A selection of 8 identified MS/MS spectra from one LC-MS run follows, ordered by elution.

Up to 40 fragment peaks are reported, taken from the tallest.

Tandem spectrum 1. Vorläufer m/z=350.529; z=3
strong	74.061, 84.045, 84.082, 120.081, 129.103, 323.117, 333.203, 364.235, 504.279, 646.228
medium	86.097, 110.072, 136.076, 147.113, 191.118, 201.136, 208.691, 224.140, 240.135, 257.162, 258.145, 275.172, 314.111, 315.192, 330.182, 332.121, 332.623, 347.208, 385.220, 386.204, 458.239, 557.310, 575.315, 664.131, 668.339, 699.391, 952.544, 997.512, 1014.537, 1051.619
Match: KAFQATQQK
Certainty: very strong
Could also be: n/a
What each peak is:
| m/z | ion |
|---|---|
| 74.061 | y1++ |
| 84.045 | imm(Q-NH3) |
| 84.082 | imm(K-NH3) |
| 120.081 | imm(F) |
| 129.103 | y1-H2O+ |
| 147.113 | y1+ |
| 257.162 | y2-H2O+ |
| 258.145 | y2-NH3+ |
| 275.172 | y2+ |
| 330.182 | b3-NH3+ |
| 347.208 | b3+ |
| 385.220 | y3-H2O+ |
| 386.204 | y3-NH3+ |
| 458.239 | b4-NH3+ |
| 504.279 | y4+ |
| 557.310 | y5-H2O+ |
| 575.315 | y5+ |

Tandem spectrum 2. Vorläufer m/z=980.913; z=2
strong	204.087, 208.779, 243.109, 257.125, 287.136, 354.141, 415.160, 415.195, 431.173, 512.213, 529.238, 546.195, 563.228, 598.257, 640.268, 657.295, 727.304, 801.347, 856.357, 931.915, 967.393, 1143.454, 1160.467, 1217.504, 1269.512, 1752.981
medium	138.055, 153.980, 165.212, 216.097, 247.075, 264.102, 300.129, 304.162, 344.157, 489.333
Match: ASQQNQSGPSGNNQNQGNM
Certainty: strong
Could also be: n/a
What each peak is:
| m/z | ion |
|---|---|
| 216.097 | internal SQ |
| 243.109 | internal QN |
| 247.075 | y2-NH3+ |
| 257.125 | internal QQ |
| 264.102 | y2+ |
| 287.136 | b3+ |
| 300.129 | internal NQG |
| 344.157 | internal SQQ |
| 415.195 | b4+ |
| 431.173 | y4-H2O+ |
| 512.213 | b5-NH3+ |
| 529.238 | b5+ |
| 546.195 | y5-NH3+ |
| 563.228 | y5+ |
| 598.257 | internal PSGNNQ |
| 640.268 | b6-NH3+ |
| 657.295 | b6+ |
| 727.304 | b7-NH3+ |
| 801.347 | b8+ |
| 1143.454 | y11-NH3+ |
| 1160.467 | y11+ |
| 1217.504 | y12+ |

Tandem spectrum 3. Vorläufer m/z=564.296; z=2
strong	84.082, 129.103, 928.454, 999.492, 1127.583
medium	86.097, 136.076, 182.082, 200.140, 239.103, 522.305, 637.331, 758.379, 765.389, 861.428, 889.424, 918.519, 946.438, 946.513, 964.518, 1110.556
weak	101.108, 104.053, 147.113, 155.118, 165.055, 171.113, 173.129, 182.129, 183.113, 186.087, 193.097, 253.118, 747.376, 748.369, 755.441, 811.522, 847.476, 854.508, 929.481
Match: KAYQDRLAY
Certainty: very strong
Could also be: n/a
What each peak is:
| m/z | ion |
|---|---|
| 84.082 | imm(K-NH3) |
| 86.097 | imm(L/I) |
| 101.108 | a1+ |
| 136.076 | imm(Y) |
| 182.082 | y1+ |
| 182.129 | b2-H2O+ |
| 183.113 | b2-NH3+ |
| 200.140 | b2+ |
| 253.118 | y2+ |
| 522.305 | y4+ |
| 637.331 | y5+ |
| 747.376 | y6-H2O+ |
| 748.369 | y6-NH3+ |
| 765.389 | y6+ |
| 918.519 | a8+ |
| 928.454 | y7+ |
| 929.481 | b8-NH3+ |
| 946.513 | b8+ |
| 999.492 | y8+ |
| 1127.583 | prec+ |

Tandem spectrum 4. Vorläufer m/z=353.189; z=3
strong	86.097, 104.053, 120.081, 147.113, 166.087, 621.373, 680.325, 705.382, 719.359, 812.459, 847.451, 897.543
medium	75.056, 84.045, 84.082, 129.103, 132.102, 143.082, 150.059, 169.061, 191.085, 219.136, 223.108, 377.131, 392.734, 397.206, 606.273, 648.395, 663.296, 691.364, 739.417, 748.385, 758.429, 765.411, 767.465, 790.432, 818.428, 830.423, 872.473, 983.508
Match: GQNHSRIVF
Certainty: very strong
Could also be: n/a
What each peak is:
| m/z | ion |
|---|---|
| 84.045 | imm(Q-NH3) |
| 86.097 | imm(L/I) |
| 120.081 | imm(F) |
| 166.087 | y1+ |
| 169.061 | b2-NH3+ |
| 397.206 | b7++ |
| 621.373 | y5+ |
| 663.296 | b6-NH3+ |
| 680.325 | b6+ |
| 758.429 | y6+ |
| 872.473 | y7+ |
| 983.508 | y8-NH3+ |

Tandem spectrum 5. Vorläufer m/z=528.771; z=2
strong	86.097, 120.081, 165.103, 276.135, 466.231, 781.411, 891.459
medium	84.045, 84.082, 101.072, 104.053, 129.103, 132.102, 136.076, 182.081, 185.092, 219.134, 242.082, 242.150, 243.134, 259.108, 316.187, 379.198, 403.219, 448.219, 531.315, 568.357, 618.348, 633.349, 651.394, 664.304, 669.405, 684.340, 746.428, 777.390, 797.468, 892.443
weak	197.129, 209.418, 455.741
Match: FQYSKSPSL
Certainty: very strong
Could also be: n/a
What each peak is:
| m/z | ion |
|---|---|
| 84.045 | imm(Q-NH3) |
| 84.082 | imm(K-NH3) |
| 86.097 | imm(L/I) |
| 101.072 | imm(Q) |
| 120.081 | imm(F) |
| 132.102 | y1+ |
| 136.076 | imm(Y) |
| 185.092 | internal SP |
| 219.134 | y2+ |
| 259.108 | b2-NH3+ |
| 276.135 | b2+ |
| 316.187 | y3+ |
| 379.198 | internal YSK |
| 403.219 | y4+ |
| 466.231 | internal YSKS |
| 531.315 | y5+ |
| 618.348 | y6+ |
| 781.411 | y7+ |
| 891.459 | y8-H2O+ |
| 892.443 | y8-NH3+ |

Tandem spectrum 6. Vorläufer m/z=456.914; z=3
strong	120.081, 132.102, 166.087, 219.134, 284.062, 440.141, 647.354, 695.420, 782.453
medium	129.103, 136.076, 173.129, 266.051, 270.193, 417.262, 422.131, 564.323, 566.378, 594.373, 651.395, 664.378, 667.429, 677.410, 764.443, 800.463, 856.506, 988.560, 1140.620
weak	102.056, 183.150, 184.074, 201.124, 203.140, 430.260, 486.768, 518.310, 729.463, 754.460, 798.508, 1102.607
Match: RLFTEKVNNTF
Certainty: very strong
Could also be: n/a
What each peak is:
| m/z | ion |
|---|---|
| 102.056 | imm(E) |
| 120.081 | imm(F) |
| 166.087 | y1+ |
| 270.193 | b2+ |
| 417.262 | b3+ |
| 518.310 | b4+ |
| 647.354 | b5+ |
| 856.506 | b7-H2O+ |
| 988.560 | b8+ |
| 1102.607 | b9+ |

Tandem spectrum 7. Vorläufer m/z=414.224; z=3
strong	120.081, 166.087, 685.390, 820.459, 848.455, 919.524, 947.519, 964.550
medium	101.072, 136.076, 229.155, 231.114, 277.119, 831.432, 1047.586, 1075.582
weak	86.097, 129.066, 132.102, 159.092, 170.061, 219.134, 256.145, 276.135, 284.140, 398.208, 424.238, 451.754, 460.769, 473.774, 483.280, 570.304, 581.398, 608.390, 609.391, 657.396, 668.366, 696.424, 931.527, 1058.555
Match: RPRGFAYVQF
Certainty: strong
Could also be: n/a
What each peak is:
| m/z | ion |
|---|---|
| 101.072 | imm(Q) |
| 120.081 | imm(F) |
| 136.076 | imm(Y) |
| 166.087 | y1+ |
| 276.135 | y2-H2O+ |
| 277.119 | y2-NH3+ |
| 657.396 | a6+ |
| 668.366 | b6-NH3+ |
| 685.390 | b6+ |
| 820.459 | a7+ |
| 831.432 | b7-NH3+ |
| 848.455 | b7+ |
| 919.524 | a8+ |
| 947.519 | b8+ |
| 1047.586 | a9+ |
| 1058.555 | b9-NH3+ |
| 1075.582 | b9+ |

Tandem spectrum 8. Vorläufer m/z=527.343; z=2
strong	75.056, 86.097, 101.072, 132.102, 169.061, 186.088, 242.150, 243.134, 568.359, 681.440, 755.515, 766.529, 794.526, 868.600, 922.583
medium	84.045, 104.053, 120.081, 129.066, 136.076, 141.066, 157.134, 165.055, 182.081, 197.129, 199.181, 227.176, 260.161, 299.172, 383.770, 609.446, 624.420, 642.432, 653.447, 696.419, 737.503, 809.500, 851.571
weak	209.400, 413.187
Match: GQILRIIQL
Certainty: very strong
Could also be: n/a
What each peak is:
| m/z | ion |
|---|---|
| 84.045 | imm(Q-NH3) |
| 86.097 | imm(L/I) |
| 101.072 | imm(Q) |
| 132.102 | y1+ |
| 169.061 | b2-NH3+ |
| 186.088 | b2+ |
| 199.181 | internal IL-CO |
| 227.176 | internal IL |
| 242.150 | y2-H2O+ |
| 243.134 | y2-NH3+ |
| 260.161 | y2+ |
| 299.172 | b3+ |
| 568.359 | b5+ |
| 642.432 | y5+ |
| 653.447 | a6+ |
| 681.440 | b6+ |
| 755.515 | y6+ |
| 766.529 | a7+ |
| 794.526 | b7+ |
| 851.571 | y7-NH3+ |
| 868.600 | y7+ |
| 922.583 | b8+ |

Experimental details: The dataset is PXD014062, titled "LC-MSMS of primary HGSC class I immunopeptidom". Organism: Homo sapiens. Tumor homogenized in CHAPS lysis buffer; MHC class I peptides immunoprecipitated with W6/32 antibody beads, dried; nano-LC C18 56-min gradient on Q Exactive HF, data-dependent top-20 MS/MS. The sample: material: ovarian tumor tissue; clinical group: high-grade serous ovarian carcinoma; extract: MHC class I immunoprecipitated peptides (W6/32). No protease step here; the peptides were measured undigested. What were the spectra measured on? Q Exactive HF.